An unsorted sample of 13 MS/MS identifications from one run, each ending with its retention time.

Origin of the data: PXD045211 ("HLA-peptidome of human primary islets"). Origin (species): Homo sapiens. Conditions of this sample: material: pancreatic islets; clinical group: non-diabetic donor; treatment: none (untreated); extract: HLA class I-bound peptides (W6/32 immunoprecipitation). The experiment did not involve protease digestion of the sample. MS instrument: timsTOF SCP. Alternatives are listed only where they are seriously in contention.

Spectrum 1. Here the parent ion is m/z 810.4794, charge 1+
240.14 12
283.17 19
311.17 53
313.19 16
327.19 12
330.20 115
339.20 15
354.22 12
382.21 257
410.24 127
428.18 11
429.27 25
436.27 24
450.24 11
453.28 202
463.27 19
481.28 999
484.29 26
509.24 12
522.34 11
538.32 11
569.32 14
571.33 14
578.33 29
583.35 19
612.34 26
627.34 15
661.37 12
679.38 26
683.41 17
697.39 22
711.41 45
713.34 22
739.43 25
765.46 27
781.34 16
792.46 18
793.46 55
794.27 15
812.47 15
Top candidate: APAAAVPTL
Reliability: 99%
Peak identities:
| m/z | ion |
|---|---|
| 240.14 | b3 |
| 283.17 | a4 |
| 311.17 | b4 |
| 313.19 | int. AAAV |
| 330.20 | y3 |
| 339.20 | int. AAVP |
| 354.22 | a5 |
| 382.21 | b5 |
| 410.24 | int. PAAAV |
| 429.27 | y4 |
| 453.28 | a6 |
| 463.27 | b6-H2O |
| 481.28 | b6 |
| 578.33 | b7 |
| 661.37 | b8-H2O |
| 679.38 | b8 |
| 739.43 | y8 |
| 792.46 | p-H2O |
| 793.46 | p-NH3 |
Retention time: 43.6 min

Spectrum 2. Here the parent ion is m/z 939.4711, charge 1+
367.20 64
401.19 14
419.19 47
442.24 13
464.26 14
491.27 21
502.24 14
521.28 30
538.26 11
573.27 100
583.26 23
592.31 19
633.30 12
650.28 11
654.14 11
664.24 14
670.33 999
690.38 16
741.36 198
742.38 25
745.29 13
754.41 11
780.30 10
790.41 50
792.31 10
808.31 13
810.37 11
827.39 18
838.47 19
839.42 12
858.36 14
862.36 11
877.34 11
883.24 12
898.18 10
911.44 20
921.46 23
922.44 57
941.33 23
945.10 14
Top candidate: TPAPPGPATM
Reliability: 99%
Peak identities:
| m/z | ion |
|---|---|
| 367.20 | b4 |
| 401.19 | y4-H2O |
| 419.19 | y4 |
| 464.26 | b5 |
| 521.28 | b6 |
| 573.27 | y6 |
| 670.33 | y7 |
| 741.36 | y8 |
| 742.38 | y8 isotope |
| 790.41 | b9 |
| 921.46 | p-H2O |
| 922.44 | p-NH3 |
Retention time: 32.0 min

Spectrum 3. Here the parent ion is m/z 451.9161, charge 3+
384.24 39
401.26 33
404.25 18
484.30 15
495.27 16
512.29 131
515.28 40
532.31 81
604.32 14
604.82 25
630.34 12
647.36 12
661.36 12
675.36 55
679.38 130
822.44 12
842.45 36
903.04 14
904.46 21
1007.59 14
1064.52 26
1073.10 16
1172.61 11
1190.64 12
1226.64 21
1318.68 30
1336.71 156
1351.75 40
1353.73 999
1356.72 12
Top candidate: RLNQYFQKEK
Reliability: 99%
Peak identities:
| m/z | ion |
|---|---|
| 384.24 | b3 |
| 404.25 | y3 |
| 484.30 | a4 |
| 495.27 | b4-NH3 |
| 512.29 | b4 |
| 515.28 | y4-NH3 |
| 532.31 | y4 |
| 604.32 | b9 2+ |
| 647.36 | a5 |
| 661.36 | y5-H2O |
| 675.36 | b5 |
| 679.38 | y5 |
| 822.44 | b6 |
| 842.45 | y6 |
| 1353.73 | p |
Retention time: 12.6 min

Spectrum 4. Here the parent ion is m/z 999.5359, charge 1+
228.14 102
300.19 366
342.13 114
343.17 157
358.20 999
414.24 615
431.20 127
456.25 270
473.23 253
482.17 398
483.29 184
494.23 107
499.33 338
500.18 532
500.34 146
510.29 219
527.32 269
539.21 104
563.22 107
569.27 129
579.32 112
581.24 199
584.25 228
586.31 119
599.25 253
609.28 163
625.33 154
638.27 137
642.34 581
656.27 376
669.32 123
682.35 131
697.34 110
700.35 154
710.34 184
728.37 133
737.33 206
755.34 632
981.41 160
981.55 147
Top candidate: SVINLDPEI
Reliability: 99%
Peak identities:
| m/z | ion |
|---|---|
| 228.14 | int. IN |
| 300.19 | b3 |
| 342.13 | int. DPE |
| 343.17 | int. NLD |
| 358.20 | y3 |
| 414.24 | b4 |
| 456.25 | int. INLD |
| 473.23 | y4 |
| 499.33 | a5 |
| 510.29 | b5-NH3 |
| 527.32 | b5 |
| 586.31 | y5 |
| 625.33 | b6-NH3 |
| 642.34 | b6 |
| 682.35 | y6-H2O |
| 700.35 | y6 |
| 981.55 | p-H2O |
Retention time: 58.5 min

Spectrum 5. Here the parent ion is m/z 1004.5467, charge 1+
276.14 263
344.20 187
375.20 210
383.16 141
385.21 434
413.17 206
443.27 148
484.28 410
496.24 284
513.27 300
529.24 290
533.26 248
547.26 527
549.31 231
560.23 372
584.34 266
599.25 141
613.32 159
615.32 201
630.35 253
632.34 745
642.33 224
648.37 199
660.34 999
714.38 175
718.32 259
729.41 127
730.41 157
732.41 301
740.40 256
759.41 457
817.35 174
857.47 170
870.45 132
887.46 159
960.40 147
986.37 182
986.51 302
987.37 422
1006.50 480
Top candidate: FQVGDLVQV
Reliability: 99%
Peak identities:
| m/z | ion |
|---|---|
| 276.14 | b2 |
| 375.20 | b3 |
| 385.21 | int. VGDL |
| 529.24 | b5-H2O |
| 547.26 | b5 |
| 613.32 | y6-NH3 |
| 630.35 | y6 |
| 632.34 | a6 |
| 642.33 | b6-H2O |
| 660.34 | b6 |
| 729.41 | y7 |
| 759.41 | b7 |
| 857.47 | y8 |
| 870.45 | b8-NH3 |
| 887.46 | b8 |
Retention time: 61.3 min

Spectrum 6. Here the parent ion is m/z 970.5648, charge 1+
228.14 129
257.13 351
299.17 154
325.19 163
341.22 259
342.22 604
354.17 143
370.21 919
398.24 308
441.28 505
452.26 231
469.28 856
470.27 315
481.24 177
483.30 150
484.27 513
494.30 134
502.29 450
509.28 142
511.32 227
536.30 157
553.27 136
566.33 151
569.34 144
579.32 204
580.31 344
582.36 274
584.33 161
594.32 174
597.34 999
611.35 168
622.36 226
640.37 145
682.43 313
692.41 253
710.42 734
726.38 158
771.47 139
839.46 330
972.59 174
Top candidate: AQGLVQLEI
Reliability: 99%
Peak identities:
| m/z | ion |
|---|---|
| 228.14 | int. VQ |
| 257.13 | b3 |
| 299.17 | int. QGL |
| 341.22 | int. LVQ |
| 342.22 | a4 |
| 370.21 | b4 |
| 398.24 | int. QGLV |
| 441.28 | a5 |
| 452.26 | b5-NH3 |
| 469.28 | b5 |
| 470.27 | int. VQLE |
| 484.27 | y4-H2O |
| 502.29 | y4 |
| 569.34 | a6 |
| 579.32 | b6-H2O |
| 580.31 | b6-NH3 |
| 584.33 | y5-NH3 |
| 597.34 | b6 |
| 682.43 | a7 |
| 692.41 | b7-H2O |
| 710.42 | b7 |
| 771.47 | y7 |
| 839.46 | b8 |
Retention time: 59.3 min

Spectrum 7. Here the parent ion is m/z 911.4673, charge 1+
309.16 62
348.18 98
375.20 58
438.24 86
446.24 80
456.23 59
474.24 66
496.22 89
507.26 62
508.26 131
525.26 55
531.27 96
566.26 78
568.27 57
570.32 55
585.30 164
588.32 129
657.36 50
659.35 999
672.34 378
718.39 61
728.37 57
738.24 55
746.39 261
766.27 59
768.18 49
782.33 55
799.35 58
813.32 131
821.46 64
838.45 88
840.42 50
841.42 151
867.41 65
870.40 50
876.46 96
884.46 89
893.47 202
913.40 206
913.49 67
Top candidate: APASFGKSF
Reliability: 99%
Peak identities:
| m/z | ion |
|---|---|
| 309.16 | b4-H2O |
| 438.24 | y4 |
| 446.24 | a5 |
| 456.23 | b5-H2O |
| 474.24 | b5 |
| 531.27 | b6 |
| 568.27 | y5-NH3 |
| 585.30 | y5 |
| 588.32 | int. PASFGK |
| 659.35 | b7 |
| 672.34 | y6 |
| 718.39 | a8 |
| 728.37 | b8-H2O |
| 746.39 | b8 |
| 840.42 | y8 |
| 893.47 | p-H2O |
Retention time: 28.0 min

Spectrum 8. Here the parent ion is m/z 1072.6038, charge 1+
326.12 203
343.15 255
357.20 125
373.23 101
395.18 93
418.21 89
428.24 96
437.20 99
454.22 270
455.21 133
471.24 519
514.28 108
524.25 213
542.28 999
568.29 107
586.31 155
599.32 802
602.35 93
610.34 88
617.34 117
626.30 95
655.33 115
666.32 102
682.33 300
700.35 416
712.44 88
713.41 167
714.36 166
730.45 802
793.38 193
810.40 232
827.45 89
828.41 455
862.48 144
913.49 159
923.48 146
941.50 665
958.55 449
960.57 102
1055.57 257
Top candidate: NPMKAGTQLL
Reliability: 99%
Peak identities:
| m/z | ion |
|---|---|
| 343.15 | b3 |
| 357.20 | int. PMK |
| 373.23 | y3 |
| 428.24 | int. PMKA |
| 471.24 | b4 |
| 514.28 | y5-NH3 |
| 524.25 | b5-H2O |
| 542.28 | b5 |
| 586.31 | int. PMKAGT |
| 602.35 | y6 |
| 682.33 | b7-H2O |
| 700.35 | b7 |
| 712.44 | y7-H2O |
| 713.41 | y7-NH3 |
| 730.45 | y7 |
| 810.40 | b8-H2O |
| 828.41 | b8 |
| 913.49 | a9 |
| 923.48 | b9-H2O |
| 941.50 | b9 |
| 958.55 | y9 |
| 1055.57 | p-NH3 |
Retention time: 34.0 min

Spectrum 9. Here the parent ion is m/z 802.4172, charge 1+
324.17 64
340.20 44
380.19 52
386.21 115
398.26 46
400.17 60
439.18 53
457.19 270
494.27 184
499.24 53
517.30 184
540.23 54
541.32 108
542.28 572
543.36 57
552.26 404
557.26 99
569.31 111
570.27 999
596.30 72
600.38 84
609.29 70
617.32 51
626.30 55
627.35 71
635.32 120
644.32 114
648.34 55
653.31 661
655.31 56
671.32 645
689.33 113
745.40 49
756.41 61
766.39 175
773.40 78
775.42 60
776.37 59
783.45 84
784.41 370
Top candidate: GPMGGGLTL
Reliability: 99%
Peak identities:
| m/z | ion |
|---|---|
| 400.17 | b5 |
| 439.18 | b6-H2O |
| 457.19 | b6 |
| 517.30 | y6 |
| 542.28 | a7 |
| 552.26 | b7-H2O |
| 570.27 | b7 |
| 648.34 | y7 |
| 653.31 | b8-H2O |
| 671.32 | b8 |
| 745.40 | y8 |
| 784.41 | p-H2O |
Retention time: 48.9 min

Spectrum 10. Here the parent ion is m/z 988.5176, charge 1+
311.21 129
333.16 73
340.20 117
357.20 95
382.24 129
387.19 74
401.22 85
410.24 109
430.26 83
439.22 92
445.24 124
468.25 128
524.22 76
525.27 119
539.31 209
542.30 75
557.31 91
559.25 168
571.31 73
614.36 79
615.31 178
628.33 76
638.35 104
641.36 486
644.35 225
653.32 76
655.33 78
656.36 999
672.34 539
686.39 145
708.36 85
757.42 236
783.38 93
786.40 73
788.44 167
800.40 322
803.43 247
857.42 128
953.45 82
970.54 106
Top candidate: GQFPELQGL
Reliability: 99%
Peak identities:
| m/z | ion |
|---|---|
| 333.16 | b3 |
| 430.26 | y4 |
| 468.25 | int. PELQ |
| 525.27 | int. PELQG |
| 542.30 | y5-NH3 |
| 559.25 | b5 |
| 638.35 | y6-H2O |
| 644.35 | a6 |
| 655.33 | b6-NH3 |
| 656.36 | y6 |
| 672.34 | b6 |
| 783.38 | b7-NH3 |
| 786.40 | y7-NH3 |
| 800.40 | b7 |
| 803.43 | y7 |
| 857.42 | b8 |
Retention time: 57.8 min

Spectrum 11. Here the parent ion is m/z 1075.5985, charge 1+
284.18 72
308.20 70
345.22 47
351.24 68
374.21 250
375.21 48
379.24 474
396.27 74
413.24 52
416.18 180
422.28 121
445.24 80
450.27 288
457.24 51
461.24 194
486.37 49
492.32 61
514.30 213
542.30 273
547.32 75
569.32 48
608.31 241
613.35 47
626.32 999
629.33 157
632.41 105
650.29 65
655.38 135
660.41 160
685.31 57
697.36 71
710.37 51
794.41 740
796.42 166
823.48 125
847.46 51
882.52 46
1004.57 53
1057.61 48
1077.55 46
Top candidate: APLPAPLYSF
Reliability: 99%
Peak identities:
| m/z | ion |
|---|---|
| 308.20 | int. PLP |
| 351.24 | a4 |
| 374.21 | int. PLY |
| 375.21 | int. PLY isotope |
| 379.24 | b4 |
| 416.18 | y3 |
| 422.28 | a5 |
| 445.24 | int. APLY |
| 450.27 | b5 |
| 461.24 | int. PLYS |
| 542.30 | int. PAPLY |
| 547.32 | b6 |
| 608.31 | y5-H2O |
| 626.32 | y5 |
| 629.33 | int. PAPLYS |
| 632.41 | a7 |
| 660.41 | b7 |
| 697.36 | y6 |
| 794.41 | y7 |
| 823.48 | b8 |
| 1004.57 | y9 |
Retention time: 66.6 min

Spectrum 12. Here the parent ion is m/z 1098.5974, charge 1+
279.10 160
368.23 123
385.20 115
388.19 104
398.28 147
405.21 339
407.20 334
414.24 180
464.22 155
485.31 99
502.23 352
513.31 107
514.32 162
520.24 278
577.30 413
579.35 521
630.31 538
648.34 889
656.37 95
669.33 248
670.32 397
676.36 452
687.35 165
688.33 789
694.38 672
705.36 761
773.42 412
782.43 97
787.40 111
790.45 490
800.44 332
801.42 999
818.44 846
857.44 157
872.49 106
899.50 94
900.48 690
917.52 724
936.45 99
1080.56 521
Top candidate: QLYDKGLVY
Reliability: 99%
Peak identities:
| m/z | ion |
|---|---|
| 279.10 | int. YD |
| 398.28 | int. KGLV |
| 405.21 | b3 |
| 407.20 | int. YDK |
| 414.24 | int. DKGL |
| 464.22 | int. YDKG |
| 502.23 | b4-H2O |
| 520.24 | b4 |
| 579.35 | y5 |
| 648.34 | b5 |
| 687.35 | b6-H2O |
| 688.33 | b6-NH3 |
| 694.38 | y6 |
| 705.36 | b6 |
| 790.45 | a7 |
| 800.44 | b7-H2O |
| 801.42 | b7-NH3 |
| 818.44 | b7 |
| 857.44 | y7 |
| 899.50 | b8-H2O |
| 900.48 | b8-NH3 |
| 917.52 | b8 |
Retention time: 38.8 min

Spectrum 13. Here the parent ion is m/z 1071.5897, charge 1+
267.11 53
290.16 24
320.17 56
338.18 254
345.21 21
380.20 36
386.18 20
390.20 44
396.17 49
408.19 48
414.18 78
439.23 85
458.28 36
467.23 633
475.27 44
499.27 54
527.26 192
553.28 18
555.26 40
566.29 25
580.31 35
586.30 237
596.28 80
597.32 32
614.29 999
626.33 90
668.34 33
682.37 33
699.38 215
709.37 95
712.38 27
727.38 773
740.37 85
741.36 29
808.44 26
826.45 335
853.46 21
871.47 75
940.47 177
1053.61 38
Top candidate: SLHEFLVNL
Reliability: 99%
Peak identities:
| m/z | ion |
|---|---|
| 267.11 | int. HE |
| 338.18 | b3 |
| 345.21 | y3 |
| 380.20 | int. LHE |
| 390.20 | int. EFL |
| 396.17 | int. HEF-H2O |
| 414.18 | int. HEF |
| 439.23 | a4 |
| 467.23 | b4 |
| 527.26 | int. LHEF |
| 586.30 | a5 |
| 596.28 | b5-H2O |
| 614.29 | b5 |
| 699.38 | a6 |
| 709.37 | b6-H2O |
| 727.38 | b6 |
| 808.44 | b7-H2O |
| 826.45 | b7 |
| 853.46 | y7-H2O |
| 871.47 | y7 |
Retention time: 57.3 min